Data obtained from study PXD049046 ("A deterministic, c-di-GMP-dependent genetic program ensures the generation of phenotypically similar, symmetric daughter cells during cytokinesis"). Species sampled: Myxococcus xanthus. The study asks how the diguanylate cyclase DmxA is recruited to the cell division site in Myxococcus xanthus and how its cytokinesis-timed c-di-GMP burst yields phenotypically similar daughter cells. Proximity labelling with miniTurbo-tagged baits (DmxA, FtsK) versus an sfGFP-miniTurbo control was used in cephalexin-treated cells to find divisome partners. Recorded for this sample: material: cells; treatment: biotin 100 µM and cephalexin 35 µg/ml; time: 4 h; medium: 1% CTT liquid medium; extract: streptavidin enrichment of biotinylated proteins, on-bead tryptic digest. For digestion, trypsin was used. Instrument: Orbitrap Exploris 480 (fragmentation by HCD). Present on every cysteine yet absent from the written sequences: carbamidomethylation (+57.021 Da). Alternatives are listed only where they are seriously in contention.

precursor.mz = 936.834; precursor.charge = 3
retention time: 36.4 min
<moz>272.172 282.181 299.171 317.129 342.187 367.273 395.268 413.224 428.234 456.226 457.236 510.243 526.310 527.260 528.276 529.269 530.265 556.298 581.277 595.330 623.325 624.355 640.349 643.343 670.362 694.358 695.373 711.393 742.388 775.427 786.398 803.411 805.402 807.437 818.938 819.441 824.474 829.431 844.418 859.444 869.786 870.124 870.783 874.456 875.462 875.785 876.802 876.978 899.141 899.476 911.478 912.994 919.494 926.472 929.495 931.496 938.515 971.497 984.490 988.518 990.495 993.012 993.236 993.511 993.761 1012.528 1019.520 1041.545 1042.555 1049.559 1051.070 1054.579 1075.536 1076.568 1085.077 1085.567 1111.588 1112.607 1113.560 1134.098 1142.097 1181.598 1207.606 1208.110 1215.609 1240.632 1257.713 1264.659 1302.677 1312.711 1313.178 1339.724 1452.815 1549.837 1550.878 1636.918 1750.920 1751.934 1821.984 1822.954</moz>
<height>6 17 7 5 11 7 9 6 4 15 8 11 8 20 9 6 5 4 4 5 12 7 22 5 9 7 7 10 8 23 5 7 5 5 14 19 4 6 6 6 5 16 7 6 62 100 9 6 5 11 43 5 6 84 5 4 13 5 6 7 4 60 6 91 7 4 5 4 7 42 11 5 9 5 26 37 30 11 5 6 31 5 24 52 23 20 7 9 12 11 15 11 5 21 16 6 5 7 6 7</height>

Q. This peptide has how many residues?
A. It has 26 residues.

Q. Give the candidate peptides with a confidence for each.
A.
  LAPLMNALYANSPIVEGKPSGYLSFR | 99%

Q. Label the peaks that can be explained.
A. 993.511: y(18)(2+) isotope, 926.472: y(8), 875.462: y(24)(3+), 993.012: y(18)(2+), 1208.110: y(22)(2+) isotope, 911.478: y(17)(2+), 1049.559: y(19)(2+), 1142.097: y(21)(2+), 1111.588: y(10), 1085.077: y(20)(2+), 1207.606: y(22)(2+), 775.427: y(14)(2+), 640.349: b(6), 1549.837: y(14), 1240.632: y(11), 819.441: y(15)(2+) isotope, 282.181: b(3), 456.226: internal-PLMN, 818.938: y(15)(2+), 623.325: b(6)-NH3, 899.476: y(25)(3+) isotope, 342.187: internal-PLM, 1339.724: y(12), 711.393: b(7), 670.362: y(12)(2+), 395.268: b(4), 742.388: y(6), 526.310: b(5), 694.358: b(7)-NH3, 367.273: a(4), 299.171: internal-NAL, 1751.934: y(16) isotope, 984.490: y(18)-NH3(2+), 1821.984: y(17), 413.224: internal-APLM, 829.431: y(7), 317.129: internal-MNA, 899.141: y(25)(3+), 1750.920: y(16), 1076.568: y(20)-NH3(2+), 807.437: b(8)-NH3, 1054.579: y(9), 1041.545: b(10)-NH3, 556.298: y(10)(2+), 824.474: b(8)